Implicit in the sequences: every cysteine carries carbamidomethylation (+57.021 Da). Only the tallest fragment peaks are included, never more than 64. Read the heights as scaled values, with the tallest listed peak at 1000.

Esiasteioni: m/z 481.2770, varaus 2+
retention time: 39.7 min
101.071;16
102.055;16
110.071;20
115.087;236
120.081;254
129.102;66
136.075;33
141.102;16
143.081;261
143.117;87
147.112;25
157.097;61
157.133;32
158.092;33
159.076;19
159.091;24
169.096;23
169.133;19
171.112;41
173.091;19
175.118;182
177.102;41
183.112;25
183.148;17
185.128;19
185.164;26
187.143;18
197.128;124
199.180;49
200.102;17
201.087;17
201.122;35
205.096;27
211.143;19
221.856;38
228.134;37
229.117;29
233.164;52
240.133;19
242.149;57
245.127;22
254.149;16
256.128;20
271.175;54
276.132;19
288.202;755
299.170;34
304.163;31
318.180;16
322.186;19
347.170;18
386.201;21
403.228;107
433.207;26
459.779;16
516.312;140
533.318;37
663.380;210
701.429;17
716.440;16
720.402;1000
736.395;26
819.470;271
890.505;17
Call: AAVGFLDLR (99%)
Mods: none
Molecular formula: C44H72N12O12
Calculated mass: 960.5393 Da
Precursor error: +0.2 ppm
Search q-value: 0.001
Measured neutral mass: 960.539 Da
Peak assignments: 175.12 (y1+), 288.20 (y2+), 403.23 (y3+), 516.31 (y4+), 663.38 (y5+), 720.40 (y6+), 819.47 (y7+), 890.51 (y8+), 143.08 (b2+), 242.15 (b3+), 299.17 (b4+), 158.09 (y1-NH3+), 271.18 (y2-NH3+), 386.20 (y3-NH3+), 115.09 (a2+), 129.10 (internal VG-CO), 143.12 (internal AV-CO), 157.10 (internal VG), 171.11 (internal AV), 177.10 (internal GF-CO), 201.12 (internal LD-CO), 205.10 (internal GF), 228.13 (internal AVG), 229.12 (internal LD), 304.16 (internal VGF), 318.18 (internal GFL), 433.21 (internal GFLD), 120.08 (imm. F)

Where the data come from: The sample: organism: Homo sapiens; material: ancient dental calculus; protein fraction: insoluble (GuHCl). Peptides were produced with trypsin as the protease.